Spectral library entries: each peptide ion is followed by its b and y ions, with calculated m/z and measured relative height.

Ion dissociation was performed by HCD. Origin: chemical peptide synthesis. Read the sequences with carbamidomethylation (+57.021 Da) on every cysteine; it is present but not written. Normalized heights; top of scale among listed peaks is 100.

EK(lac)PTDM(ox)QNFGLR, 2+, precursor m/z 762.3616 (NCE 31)
175.119;18 y1
288.203;100 y2
330.166;13 b2
345.224;6 y3
427.219;6 b3
492.293;3 y4
528.266;1 b4
549.256;1 y9^2
597.782;35 y10^2
606.336;7 y5
697.840;2 y11^2
734.394;4 y6
996.457;3 y8
1032.430;1 b8
1097.504;3 y9
1194.557;31 y10

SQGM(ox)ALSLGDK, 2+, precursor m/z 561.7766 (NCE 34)
147.113;77 y1
216.098;100 b2
262.140;12 y2
273.119;26 b3
319.161;45 y3
432.245;34 y4
491.192;9 b5
519.277;56 y5
632.361;32 y6
703.398;56 y7
850.434;11 y8
861.413;12 b9
907.455;88 y9
1035.514;9 y10

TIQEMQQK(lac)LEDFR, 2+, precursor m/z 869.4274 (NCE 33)
175.119;19 y1
215.139;19 b2
322.187;100 y2
343.198;20 b3
437.214;22 y3
472.240;20 b4
566.257;27 y4
603.281;3 b5
633.811;1 y9^2
679.341;37 y5
731.339;1 b6
879.457;40 y6
1007.516;42 y7
1059.514;2 b8
1135.574;49 y8
1266.615;60 y9
1395.657;50 y10
1523.716;28 y11

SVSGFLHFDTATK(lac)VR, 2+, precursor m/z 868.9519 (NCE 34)
175.119;34 y1
187.108;15 b2
274.140;3 b3
274.187;5 y2
331.161;9 b4
478.230;7 b5
573.799;43 y9^2
630.341;5 y10^2
646.388;8 y5
728.373;14 b7
732.386;5 y12^2
747.436;40 y6
775.902;10 y13^2
862.463;48 y7
1009.531;100 y8
1146.590;100 y9
1259.674;31 y10
1463.764;9 y12
1550.796;11 y13

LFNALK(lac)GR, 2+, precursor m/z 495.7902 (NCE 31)
175.119;80 y1
232.140;11 y2
261.160;17 b2
365.714;2 y6^2
375.203;9 b3
432.257;30 y3
439.248;1 y7^2
446.240;8 b4
545.341;33 y4
616.378;26 y5
730.421;100 y6
759.440;2 b6
816.461;1 b7
877.489;16 y7

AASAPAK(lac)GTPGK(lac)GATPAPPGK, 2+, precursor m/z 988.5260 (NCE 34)
143.081;4 b2
147.113;2 y1
230.114;10 b3
301.151;2 b4
301.187;18 y3
398.203;3 b5
398.240;95 y4
469.277;2 y5
566.330;20 y6
667.377;7 y7
669.357;2 b7
795.436;8 y9
838.454;3 y17^2
924.479;100 b10
995.552;2 y10
1052.573;4 y11
1149.626;31 y12
1250.674;5 y13
1307.695;15 y14
1507.812;3 y15
1675.865;5 b18
1675.901;5 y17

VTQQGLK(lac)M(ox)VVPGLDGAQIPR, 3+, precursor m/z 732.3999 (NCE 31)
175.119;9 y1
201.123;6 b2
272.172;9 y2
329.182;3 b3
385.256;5 y3
414.235;16 b7^2
457.241;4 b4
487.752;17 b8^2
512.283;26 y10^2
514.262;3 b5
561.817;1 y11^2
586.821;2 b10^2
627.346;9 b6
641.373;17 y6
756.400;10 y7
827.462;6 b7
869.484;8 y8
926.505;6 y9
962.514;1 b18^2
974.498;12 b8
1023.558;100 y10
1073.566;10 b9
1122.627;4 y11
1221.695;1 y12

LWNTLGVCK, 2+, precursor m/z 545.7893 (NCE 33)
147.113;8 y1
300.171;35 b2
307.143;56 y2
406.212;10 y3
414.214;4 b3
463.233;46 y4
489.247;1 y8^2
515.261;2 b4
576.317;26 y5
677.365;30 y6
791.408;100 y7
977.487;24 y8

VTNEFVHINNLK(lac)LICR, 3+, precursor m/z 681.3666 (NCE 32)
175.119;89 y1
201.123;100 b2
315.166;11 b3
444.209;19 b4
494.784;4 y7^2
551.805;3 y8^2
561.318;2 y4
591.277;8 b5
641.333;11 b11^2
690.346;8 b6
761.434;1 y5
827.405;15 b7
940.489;15 b8
972.012;10 y15^2
1168.575;8 b10

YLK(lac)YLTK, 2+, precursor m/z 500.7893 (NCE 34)
147.113;20 y1
248.160;34 y2
277.155;14 b2
361.245;29 y3
362.716;2 y5^2
419.258;6 y6^2
477.271;63 b3
524.308;37 y4
640.334;3 b4
724.424;100 y5
753.418;1 b5
837.508;46 y6

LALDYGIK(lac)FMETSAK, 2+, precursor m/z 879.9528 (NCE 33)
147.113;25 y1
185.128;100 b2
218.150;10 y2
298.213;14 b3
305.182;21 y3
406.230;39 y4
413.239;23 b4
535.272;26 y5
576.303;3 b5
633.324;13 b6
666.313;38 y6
746.408;3 b7
813.381;66 y7
1013.497;93 y8
1093.593;5 b9
1126.581;31 y9
1183.603;87 y10
1346.666;32 y11
1461.693;31 y12
1541.756;4 b13
1574.777;6 y13

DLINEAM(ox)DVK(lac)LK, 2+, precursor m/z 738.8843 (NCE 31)
147.113;85 y1
229.118;100 b2
260.197;15 y2
342.202;21 b3
411.225;18 y6^2
446.744;5 y7^2
456.245;2 b4
460.313;37 y3
511.265;5 y8^2
559.381;11 y4
568.287;8 y9^2
585.288;6 b5
624.829;2 y10^2
656.325;3 b6
665.832;1 b11^2
674.408;7 y5
681.371;6 y11^2
803.360;1 b7
821.444;20 y6
892.481;42 y7
918.387;1 b8
1021.523;25 y8
1135.566;35 y9
1248.650;1 y10

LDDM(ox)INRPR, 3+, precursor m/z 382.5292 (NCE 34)
175.119;100 y1
214.640;5 y3^2
229.118;11 b2
271.662;13 y4^2
272.172;100 y2
328.204;22 y5^2
401.721;13 y6^2
428.273;6 y3
459.235;24 y7^2
516.748;22 y8^2
542.316;19 y4
655.400;10 y5

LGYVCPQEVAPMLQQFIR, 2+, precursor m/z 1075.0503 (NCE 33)
171.113;14 b2
175.119;62 y1
288.203;12 y2
334.176;57 b3
1032.566;100 y8
1103.603;78 y9
1202.671;37 y10
1331.714;16 y11
1556.825;74 y13